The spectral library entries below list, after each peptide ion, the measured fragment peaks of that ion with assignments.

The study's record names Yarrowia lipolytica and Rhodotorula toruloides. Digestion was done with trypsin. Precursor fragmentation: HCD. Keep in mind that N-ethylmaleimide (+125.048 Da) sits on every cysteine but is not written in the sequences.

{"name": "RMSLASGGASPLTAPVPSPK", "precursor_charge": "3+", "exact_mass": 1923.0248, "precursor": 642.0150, "mz_array": [129.102, 169.133, 171.149, 178.325, 183.149, 197.128, 199.144, 211.144, 217.153, 226.155, 244.165, 280.165, 294.181, 312.192, 312.689, 326.171, 331.194, 341.179, 343.175, 365.220, 371.686, 379.234, 380.237, 380.692, 381.212, 383.228, 407.228, 408.232, 410.239, 416.212, 425.240, 426.242, 428.250, 437.219, 442.276, 450.722, 452.246, 459.727, 465.732, 479.305, 485.251, 494.796, 497.313, 499.247, 503.801, 506.299, 507.300, 508.253, 524.309, 525.311, 538.314, 547.316, 555.789, 559.300, 561.664, 564.794, 566.289, 592.318, 593.329, 597.310, 606.319, 609.306, 615.317, 624.373, 628.322, 630.006, 630.356, 632.832, 636.012, 646.339, 659.017, 677.692, 678.023, 695.410, 703.356, 715.724, 744.395, 760.377, 763.433, 771.519, 773.744, 786.453, 796.457, 803.419, 831.416, 857.494, 868.461, 876.433, 890.449, 900.434, 909.537, 918.446, 988.562, 1006.592, 1016.540, 1017.028, 1093.619, 1101.607, 1128.585, 1300.671], "intensity_array": [4, 4, 3, 7, 15, 4, 3, 10, 5, 3, 11, 8, 18, 7, 7, 6, 3, 3, 6, 4, 4, 14, 22, 14, 6, 5, 17, 43, 6, 7, 17, 25, 33, 5, 5, 12, 3, 17, 5, 7, 5, 17, 4, 13, 40, 9, 37, 9, 6, 33, 4, 7, 3, 11, 3, 4, 3, 3, 3, 7, 13, 3, 3, 75, 3, 5, 11, 6, 15, 3, 6, 3, 10, 26, 4, 7, 4, 36, 3, 4, 9, 5, 59, 11, 42, 3, 6, 3, 16, 21, 16, 100, 8, 60, 5, 4, 7, 11, 7, 8], "ion": ["y1-H2O", "int. PV-CO", "", "", "int. PL-CO", "int. PV", "", "int. PL", "", "y2-H2O", "y2", "", "int. PVP", "int. PLT", "y6++", "", "y3", "", "b7-H2O++", "int. APVP", "b8-H2O++", "", "", "b8++", "int. PVPS", "int. PLTA", "", "", "y4-H2O", "b9++", "", "", "y4", "", "", "b10-H2O++", "", "b10++", "", "", "", "y10-H2O++", "", "b11-H2O++", "y10++", "", "", "b11++", "", "", "y11-H2O++", "y11++", "b12-H2O++", "b5", "", "b12++", "", "", "", "", "b13-H2O++", "", "b13++", "y6", "b6-H2O", "", "", "", "precursor-H2O+++", "b6", "", "", "", "y7", "b7", "", "", "b8", "", "", "", "", "y8", "a9", "b9", "", "", "", "a10", "b10-H2O", "y9", "b10", "", "y10", "", "", "y11", "", "b12", "b14"]}
How sure: near certain

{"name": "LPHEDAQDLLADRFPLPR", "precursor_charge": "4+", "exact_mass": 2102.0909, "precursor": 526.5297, "mz_array": [110.071, 120.080, 136.075, 175.118, 178.312, 178.331, 183.149, 185.164, 199.180, 201.122, 229.118, 235.118, 244.091, 255.144, 272.171, 298.103, 304.162, 314.134, 318.161, 332.159, 340.671, 348.203, 373.676, 382.138, 382.190, 387.675, 393.242, 396.189, 397.160, 413.130, 413.196, 444.696, 445.188, 450.756, 453.701, 474.934, 479.187, 482.308, 486.274, 487.728, 496.245, 498.291, 508.276, 510.243, 534.307, 542.816, 550.227, 568.845, 592.277, 599.359, 622.814, 625.982, 629.375, 631.266, 631.658, 634.991, 645.298, 647.871, 648.359, 656.871, 658.004, 658.334, 658.678, 663.309, 664.010, 677.364, 677.687, 678.282, 680.334, 696.256, 703.300, 712.388, 720.902, 776.283, 791.367, 793.310, 807.438, 813.459, 869.943, 878.455, 888.388, 889.365, 906.393, 1002.454, 1019.476], "intensity_array": [1, 2, 1, 2, 2, 1, 1, 2, 1, 3, 2, 2, 1, 1, 2, 1, 1, 9, 4, 1, 6, 1, 1, 1, 1, 1, 8, 3, 1, 5, 1, 1, 5, 9, 14, 2, 2, 4, 64, 2, 1, 2, 1, 2, 1, 100, 4, 1, 2, 28, 2, 1, 2, 1, 3, 1, 1, 1, 1, 50, 1, 5, 1, 6, 4, 2, 1, 3, 5, 5, 1, 4, 2, 1, 3, 3, 1, 1, 1, 2, 1, 4, 22, 3, 7], "ion": ["Imm-H", "Imm-F", "", "y1", "", "", "a2", "", "", "int. DL-CO", "int. DL", "int. PH", "int. QD", "y2-NH3", "y2", "", "", "", "", "b6++", "", "b3", "", "int. HED", "", "b7-NH3++", "y6++", "b7++", "", "", "", "b8-H2O++", "b8-NH3++", "y7++", "b8++", "", "int. PHED", "y4", "y8++", "", "", "", "", "b9++", "y9-NH3++", "y9++", "int. PHEDA", "", "b5", "y10++", "", "", "y5", "", "y16+++", "", "b6-H2O", "y11-H2O++", "y11-NH3++", "y11++", "", "", "", "b6", "y17+++", "", "", "int. PHEDAQ", "", "", "", "y12-NH3++", "y12++", "", "b7", "", "", "", "y15-NH3++", "y15++", "b8-H2O", "b8-NH3", "b8", "b9-NH3", "b9"]}
How sure: near certain

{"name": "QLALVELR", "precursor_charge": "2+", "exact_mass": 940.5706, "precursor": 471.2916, "mz_array": [129.066, 157.133, 158.092, 169.133, 175.119, 185.128, 185.165, 196.144, 197.128, 213.160, 214.155, 224.139, 225.123, 242.150, 258.660, 268.165, 271.177, 288.203, 295.176, 296.161, 313.187, 315.203, 381.250, 399.235, 408.261, 409.245, 417.246, 462.287, 507.330, 508.314, 516.314, 629.398, 636.371, 640.868, 700.434, 813.518], "intensity_array": [1, 5, 1, 1, 5, 3, 2, 15, 13, 1, 19, 10, 3, 8, 1, 2, 1, 19, 5, 6, 5, 3, 6, 1, 3, 7, 26, 100, 2, 1, 50, 27, 5, 1, 69, 6], "ion": ["", "int. LA-CO", "y1-NH3", "", "y1", "int. LA", "int. LV-CO", "", "", "int. LV", "a2", "b2-H2O", "b2-NH3", "b2", "y4++", "", "y2-NH3", "y2", "b3-H2O", "b3-NH3", "b3", "y5++", "", "y3-H2O", "b4-H2O", "b4-NH3", "y3", "precursor-H2O++", "b5-H2O", "b5-NH3", "y4", "y5", "b6-H2O", "", "y6", "y7"]}
How sure: near certain